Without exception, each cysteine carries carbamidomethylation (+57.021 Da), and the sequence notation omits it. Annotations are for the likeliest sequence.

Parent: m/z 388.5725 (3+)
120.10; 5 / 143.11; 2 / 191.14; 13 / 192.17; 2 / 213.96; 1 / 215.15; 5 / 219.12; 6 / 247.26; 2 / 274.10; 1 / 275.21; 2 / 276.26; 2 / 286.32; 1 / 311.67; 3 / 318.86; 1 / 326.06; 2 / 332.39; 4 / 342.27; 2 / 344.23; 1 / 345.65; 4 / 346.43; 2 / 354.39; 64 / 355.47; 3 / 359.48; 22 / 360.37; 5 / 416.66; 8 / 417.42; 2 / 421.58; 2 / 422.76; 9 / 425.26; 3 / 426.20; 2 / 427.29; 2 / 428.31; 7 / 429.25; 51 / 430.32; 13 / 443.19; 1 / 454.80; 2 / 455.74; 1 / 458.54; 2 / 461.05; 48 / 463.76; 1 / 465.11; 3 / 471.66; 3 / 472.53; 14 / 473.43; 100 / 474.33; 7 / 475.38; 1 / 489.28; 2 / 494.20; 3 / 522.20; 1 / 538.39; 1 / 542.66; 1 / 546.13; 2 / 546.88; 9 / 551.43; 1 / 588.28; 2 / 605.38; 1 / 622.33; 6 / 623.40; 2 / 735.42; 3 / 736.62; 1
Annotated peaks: {"y4": 494.20, "y5": 622.33, "y5^2+": 311.67, "y6": 735.42, "b4": 429.25, "immonium F": 120.10, "b4 iso1": 430.32, "y5 iso1": 623.40}
Call: SPFPLQPK(+4)NK(+4)
Confidence: 85%
Not ruled out: none found
Mods: a SILAC label on K8 and a SILAC label on K10 | Monoisotopic mass: 1162.6950 Da | Share of listed intensity explained: 18% | Bonds covered: 3 of 9 | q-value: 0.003 | Protein match: Integrator complex subunit 14 (INTS14, Q96SY0) | Position in protein: 387-396 | Protein's organism: Homo sapiens | Order not fixed by the main ion series: S1-P4, P7-K10

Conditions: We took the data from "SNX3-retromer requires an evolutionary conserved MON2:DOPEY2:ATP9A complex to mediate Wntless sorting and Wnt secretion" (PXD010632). Origin (species): Homo sapiens. Sample conditions: strain: RPE-1; material: cell lysate; extract: GFP nanotrap immunoprecipitation; silac channels: GFP (light), GFP-SNX3 (medium), GFP-SNX12 (heavy). Proteolysis: trypsin. The instrument in this experiment was LTQ Orbitrap Velos; ions were fragmented by CID. MS2 resolution: low (0.5 m/z tolerance).